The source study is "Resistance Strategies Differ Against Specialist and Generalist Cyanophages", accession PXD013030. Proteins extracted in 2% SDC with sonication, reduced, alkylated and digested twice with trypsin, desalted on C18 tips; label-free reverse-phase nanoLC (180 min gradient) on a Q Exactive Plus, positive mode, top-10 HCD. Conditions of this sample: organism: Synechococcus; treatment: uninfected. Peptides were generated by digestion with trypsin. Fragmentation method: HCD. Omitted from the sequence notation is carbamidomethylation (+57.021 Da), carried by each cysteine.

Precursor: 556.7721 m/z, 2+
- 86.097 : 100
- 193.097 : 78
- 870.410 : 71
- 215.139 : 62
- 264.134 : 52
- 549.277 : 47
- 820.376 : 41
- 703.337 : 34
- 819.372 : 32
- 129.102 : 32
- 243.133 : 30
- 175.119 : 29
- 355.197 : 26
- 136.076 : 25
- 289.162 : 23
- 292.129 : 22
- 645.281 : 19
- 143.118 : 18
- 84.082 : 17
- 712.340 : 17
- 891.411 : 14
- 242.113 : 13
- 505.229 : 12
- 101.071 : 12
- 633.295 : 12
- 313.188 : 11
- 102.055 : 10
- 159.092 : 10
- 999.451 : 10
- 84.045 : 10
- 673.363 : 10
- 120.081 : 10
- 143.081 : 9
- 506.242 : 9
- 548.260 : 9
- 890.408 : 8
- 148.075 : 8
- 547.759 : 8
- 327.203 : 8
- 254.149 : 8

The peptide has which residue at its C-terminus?
Residue: arginine (R).

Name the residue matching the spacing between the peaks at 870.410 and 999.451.
The gap comes to 129.041. The residue that fits is glutamate (E), residue mass 129.043.

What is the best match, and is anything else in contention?
LEGTYPNYR
Confidence: 99%

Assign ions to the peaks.
175.119 = y1, 549.277 = y4, 712.340 = y5, 870.410 = y7, 999.451 = y8, 243.133 = b2, 215.139 = a2, 548.260 = p-NH3^2, 84.045 = immonium E-H2O, 86.097 = immonium L/I, 102.055 = immonium E, 136.076 = immonium Y

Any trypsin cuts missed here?
No site was missed.

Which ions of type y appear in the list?
y1, y4, y5, y7 and y8.

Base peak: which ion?
It is immonium L/I at m/z 86.097: the immonium ion of leucine or isoleucine.